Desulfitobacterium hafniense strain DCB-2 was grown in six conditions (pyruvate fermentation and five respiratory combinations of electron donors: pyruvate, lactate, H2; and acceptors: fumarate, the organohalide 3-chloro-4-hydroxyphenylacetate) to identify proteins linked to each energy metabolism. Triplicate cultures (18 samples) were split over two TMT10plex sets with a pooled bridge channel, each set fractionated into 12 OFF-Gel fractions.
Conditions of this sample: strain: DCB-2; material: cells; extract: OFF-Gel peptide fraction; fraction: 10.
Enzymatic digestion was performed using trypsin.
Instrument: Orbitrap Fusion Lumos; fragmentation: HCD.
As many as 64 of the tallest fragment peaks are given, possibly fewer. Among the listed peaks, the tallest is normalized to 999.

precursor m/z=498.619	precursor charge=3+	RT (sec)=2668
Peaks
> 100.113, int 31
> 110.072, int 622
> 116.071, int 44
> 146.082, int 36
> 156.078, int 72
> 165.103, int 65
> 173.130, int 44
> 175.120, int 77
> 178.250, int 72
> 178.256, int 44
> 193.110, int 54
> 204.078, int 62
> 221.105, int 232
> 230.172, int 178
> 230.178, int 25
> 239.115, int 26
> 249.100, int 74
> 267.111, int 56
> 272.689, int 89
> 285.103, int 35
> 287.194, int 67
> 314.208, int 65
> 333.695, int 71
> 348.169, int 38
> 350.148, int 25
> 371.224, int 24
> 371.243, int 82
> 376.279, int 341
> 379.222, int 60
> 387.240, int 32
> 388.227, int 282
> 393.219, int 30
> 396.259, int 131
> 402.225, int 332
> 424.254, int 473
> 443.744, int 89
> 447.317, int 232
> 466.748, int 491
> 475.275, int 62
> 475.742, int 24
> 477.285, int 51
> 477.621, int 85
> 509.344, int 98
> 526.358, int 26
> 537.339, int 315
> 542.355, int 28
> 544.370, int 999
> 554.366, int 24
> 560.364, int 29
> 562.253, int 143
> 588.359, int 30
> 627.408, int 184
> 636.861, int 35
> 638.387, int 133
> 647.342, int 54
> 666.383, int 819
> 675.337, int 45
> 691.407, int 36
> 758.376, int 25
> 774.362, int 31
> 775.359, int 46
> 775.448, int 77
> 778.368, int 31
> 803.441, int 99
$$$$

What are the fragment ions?
ion	m/z
y1 +K[TMT6plex]	376.279
y2 +A	447.317
y3 +P	544.370
y3++	272.689
y4 +M[Oxidation]	691.407
b1 +[TMT6plex]-G	287.194
b2 +H	424.254
b3 +L	537.339
b4 +E	666.383
b4++	333.695
b5 +H	803.441
b5++	402.225
b6++ +M[Oxidation]	475.742
y3-H2O	526.358
y4-CH4SO	627.408
b5-H2O++	393.219
a2	396.259
a3	509.344
a4	638.387
a5	775.448
precursor-CH4SO+++	477.285
int EH-CO	239.115
int EH-H2O	249.100
int EH	267.111
int HM[Oxidation]	285.103
imm H	110.072
tag ion	230.172
precursor-CH4SO+++ iso1	477.621

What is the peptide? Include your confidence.
[TMT6plex]-GHLEHM[Oxidation]PAK[TMT6plex]
Posterior probability: 99%
Runners-up: none close

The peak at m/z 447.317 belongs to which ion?
m/z 447.317 is assigned as y2, that is, the last 2 residues (AK), charge 1+.

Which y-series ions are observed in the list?
y1, y2, y3 and y4.

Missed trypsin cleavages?
No missed sites.